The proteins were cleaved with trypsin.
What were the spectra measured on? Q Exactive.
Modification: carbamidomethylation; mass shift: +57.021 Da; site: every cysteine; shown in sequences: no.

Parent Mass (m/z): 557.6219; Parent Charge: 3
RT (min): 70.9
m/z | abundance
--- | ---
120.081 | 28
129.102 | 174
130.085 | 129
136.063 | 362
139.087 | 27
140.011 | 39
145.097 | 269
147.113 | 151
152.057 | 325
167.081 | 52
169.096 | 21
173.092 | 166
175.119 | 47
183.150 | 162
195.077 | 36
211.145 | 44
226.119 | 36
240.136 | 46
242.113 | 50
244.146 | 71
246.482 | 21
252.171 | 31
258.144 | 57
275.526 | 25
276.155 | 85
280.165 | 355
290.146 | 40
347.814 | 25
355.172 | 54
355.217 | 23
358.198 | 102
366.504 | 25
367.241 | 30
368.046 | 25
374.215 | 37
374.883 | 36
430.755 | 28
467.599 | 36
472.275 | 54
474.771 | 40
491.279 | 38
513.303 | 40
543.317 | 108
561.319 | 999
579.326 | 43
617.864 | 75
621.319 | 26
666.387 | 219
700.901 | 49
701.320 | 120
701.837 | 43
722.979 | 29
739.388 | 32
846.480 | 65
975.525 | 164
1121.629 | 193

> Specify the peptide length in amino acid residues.
It contains 15 residues.

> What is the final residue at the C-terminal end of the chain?
Lysine, i.e. K.

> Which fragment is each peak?
147.11: y1, 276.16: y2, 472.28: y4, 543.32: y5, 1121.63: y10, 561.32: y10++, 617.86: y11++, 666.39: y12++, 173.09: b2, 129.10: y1-H2O, 130.09: y1-NH3, 258.14: y2-H2O, 358.20: y3-NH3, 700.90: y13-H3PO4++, 242.11: b3-H3PO4, 145.10: a2, 169.10: AP internal, 183.15: PL-CO internal, 211.15: PL internal, 579.33: PLRPD internal

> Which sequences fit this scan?
TAS[Phospho]PLPLRPDAPVEK, confident

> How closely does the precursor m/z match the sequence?
With a calculated m/z of 557.6220, the error comes to -0.1 ppm.